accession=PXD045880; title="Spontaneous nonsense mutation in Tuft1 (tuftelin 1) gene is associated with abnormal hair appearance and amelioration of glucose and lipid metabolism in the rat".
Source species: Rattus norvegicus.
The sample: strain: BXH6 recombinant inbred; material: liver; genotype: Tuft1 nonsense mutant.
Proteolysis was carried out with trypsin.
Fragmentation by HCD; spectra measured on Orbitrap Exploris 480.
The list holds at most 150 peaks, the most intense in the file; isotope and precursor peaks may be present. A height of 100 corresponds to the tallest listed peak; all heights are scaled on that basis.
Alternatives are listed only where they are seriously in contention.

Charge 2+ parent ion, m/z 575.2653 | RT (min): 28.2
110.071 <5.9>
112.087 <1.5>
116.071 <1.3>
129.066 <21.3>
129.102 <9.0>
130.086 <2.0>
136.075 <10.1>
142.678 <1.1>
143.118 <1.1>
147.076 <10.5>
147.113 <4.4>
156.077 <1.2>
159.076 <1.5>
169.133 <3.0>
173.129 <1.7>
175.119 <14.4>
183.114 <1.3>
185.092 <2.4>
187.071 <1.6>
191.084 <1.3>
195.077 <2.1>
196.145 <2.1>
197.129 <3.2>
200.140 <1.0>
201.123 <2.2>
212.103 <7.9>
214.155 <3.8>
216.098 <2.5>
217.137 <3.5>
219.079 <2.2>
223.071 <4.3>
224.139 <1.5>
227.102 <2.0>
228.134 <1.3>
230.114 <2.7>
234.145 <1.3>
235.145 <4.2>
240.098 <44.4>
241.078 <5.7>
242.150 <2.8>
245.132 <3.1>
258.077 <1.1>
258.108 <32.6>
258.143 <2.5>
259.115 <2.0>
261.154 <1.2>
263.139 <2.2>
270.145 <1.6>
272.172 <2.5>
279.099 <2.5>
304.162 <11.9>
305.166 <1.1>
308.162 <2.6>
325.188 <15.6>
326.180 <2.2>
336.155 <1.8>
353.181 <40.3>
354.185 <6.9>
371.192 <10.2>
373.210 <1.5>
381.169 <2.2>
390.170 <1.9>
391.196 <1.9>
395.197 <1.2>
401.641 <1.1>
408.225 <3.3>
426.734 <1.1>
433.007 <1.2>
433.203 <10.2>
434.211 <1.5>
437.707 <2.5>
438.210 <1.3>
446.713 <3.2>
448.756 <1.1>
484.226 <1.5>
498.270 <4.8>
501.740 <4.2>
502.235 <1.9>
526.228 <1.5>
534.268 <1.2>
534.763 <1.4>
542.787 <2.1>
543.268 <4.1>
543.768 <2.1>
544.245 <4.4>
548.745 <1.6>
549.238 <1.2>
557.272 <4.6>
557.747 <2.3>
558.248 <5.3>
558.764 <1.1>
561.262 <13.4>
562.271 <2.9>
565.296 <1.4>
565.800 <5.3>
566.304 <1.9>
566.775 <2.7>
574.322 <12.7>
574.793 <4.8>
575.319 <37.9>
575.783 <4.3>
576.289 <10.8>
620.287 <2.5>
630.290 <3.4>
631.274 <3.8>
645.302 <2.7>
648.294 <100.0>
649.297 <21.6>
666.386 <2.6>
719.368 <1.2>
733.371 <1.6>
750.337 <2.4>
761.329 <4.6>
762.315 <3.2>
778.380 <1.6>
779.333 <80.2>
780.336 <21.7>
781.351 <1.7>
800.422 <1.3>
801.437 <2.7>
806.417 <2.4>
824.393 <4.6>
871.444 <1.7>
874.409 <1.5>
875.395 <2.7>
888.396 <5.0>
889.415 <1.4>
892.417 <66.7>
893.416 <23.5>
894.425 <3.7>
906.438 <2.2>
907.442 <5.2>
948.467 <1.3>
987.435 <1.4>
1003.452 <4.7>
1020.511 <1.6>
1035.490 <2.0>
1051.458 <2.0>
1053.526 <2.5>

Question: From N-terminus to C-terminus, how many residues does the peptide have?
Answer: Peptide length = 9 residues.

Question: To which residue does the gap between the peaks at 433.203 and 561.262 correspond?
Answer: The gap amounts to 128.059; the matching residue is glutamine (Q) at residue mass 128.059.

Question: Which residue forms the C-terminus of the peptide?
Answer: Arginine (R)

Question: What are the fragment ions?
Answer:
175.119 → y1 +R
304.162 → y2 +E
433.203 → y3 +E
561.262 → y4 +Q
648.294 → y5 +S
779.333 → y6 +M
390.170 → y6^2
892.417 → y7 +L
446.713 → y7^2
258.108 → b2 +EQ
371.192 → b3 +L
630.290 → y5-H2O
631.274 → y5-NH3
761.329 → y6-H2O
762.315 → y6-NH3
381.169 → y6-H2O^2
874.409 → y7-H2O
875.395 → y7-NH3
437.707 → y7-H2O^2
1003.452 → y8-NH3
501.740 → y8-H2O^2
240.098 → b2-H2O
353.181 → b3-H2O
484.226 → b4-H2O
230.114 → a2
191.084 → int(MS-CO)
214.155 → int(QL-CO)
216.098 → int(SQ)
217.137 → int(LM-CO)
219.079 → int(MS)
242.150 → int(QL)
245.132 → int(LM)
112.087 → immonium R-NH3
305.166 → y2+i
354.185 → b3-H2O+i
434.211 → y3+i
438.210 → y7-H2O^2+i
562.271 → y4+i
649.297 → y5+i
780.336 → y6+i
893.416 → y7+i
894.425 → y7+2i

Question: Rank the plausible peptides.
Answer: EQLMSQEER [0.99]

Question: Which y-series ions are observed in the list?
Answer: y1, y2, y3, y4, y5, y6 and y7.

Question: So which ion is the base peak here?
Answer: m/z 648.294 is identified as y5, representing the last 5 residues (SQEER), charge 1+.

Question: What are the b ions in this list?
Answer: b2 and b3.

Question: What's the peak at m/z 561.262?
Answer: m/z 561.262 is labelled y4, which refers to the last 4 residues (QEER), charge 1+.